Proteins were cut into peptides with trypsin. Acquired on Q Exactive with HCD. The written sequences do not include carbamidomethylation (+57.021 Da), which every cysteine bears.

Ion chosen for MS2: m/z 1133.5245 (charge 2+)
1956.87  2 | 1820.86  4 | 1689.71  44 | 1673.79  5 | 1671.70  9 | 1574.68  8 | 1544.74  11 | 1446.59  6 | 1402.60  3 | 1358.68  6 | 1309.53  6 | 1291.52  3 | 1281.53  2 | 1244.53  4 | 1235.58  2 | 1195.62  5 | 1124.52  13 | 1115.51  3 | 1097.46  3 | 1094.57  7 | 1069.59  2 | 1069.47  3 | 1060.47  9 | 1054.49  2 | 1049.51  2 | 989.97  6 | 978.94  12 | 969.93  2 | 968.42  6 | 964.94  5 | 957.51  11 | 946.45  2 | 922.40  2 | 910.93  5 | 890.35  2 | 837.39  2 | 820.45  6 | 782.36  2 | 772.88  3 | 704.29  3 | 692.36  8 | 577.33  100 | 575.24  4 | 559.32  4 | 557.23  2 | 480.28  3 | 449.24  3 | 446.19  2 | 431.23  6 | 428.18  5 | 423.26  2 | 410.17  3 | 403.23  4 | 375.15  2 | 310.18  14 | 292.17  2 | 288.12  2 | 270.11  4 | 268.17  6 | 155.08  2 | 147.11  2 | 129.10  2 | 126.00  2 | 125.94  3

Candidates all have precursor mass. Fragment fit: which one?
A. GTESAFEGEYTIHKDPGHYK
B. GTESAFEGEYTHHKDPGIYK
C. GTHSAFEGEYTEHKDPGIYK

B; GTESAFEGEYTHHKDPGIYK. Matched b and y ions stand at 20 for A, 31 for B and 17 for C.

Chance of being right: 99%
Annotation:
577.33 y5
1689.71 b15
310.18 y2
1124.52 prec-H2O²⁺
978.94 b18²⁺
1544.74 y13
957.51 y8
1060.47 b19²⁺
1671.70 b15-H2O
692.36 y6
1574.68 b14
1094.57 y9
1309.53 b12
268.17 int PGI
1446.59 b13
820.45 y7
989.97 y17²⁺
1358.68 y11
431.23 int PGIY
1673.79 y14
1195.62 y10
428.18 b5-H2O
910.93 y15²⁺
1820.86 y15
270.11 b3-H2O
575.24 b6-H2O
1291.52 b12-H2O
704.29 b7-H2O
480.28 y4
772.88 y13²⁺
423.26 y3
155.08 int PG
129.10 y1-H2O
292.17 y2-H2O
1281.53 a12
922.40 b17²⁺
446.19 b5
946.45 y16²⁺
969.93 b18-H2O²⁺
147.11 y1
1054.49 y18²⁺
288.12 b3
837.39 y14²⁺
375.15 b4
1956.87 b18
890.35 b9-H2O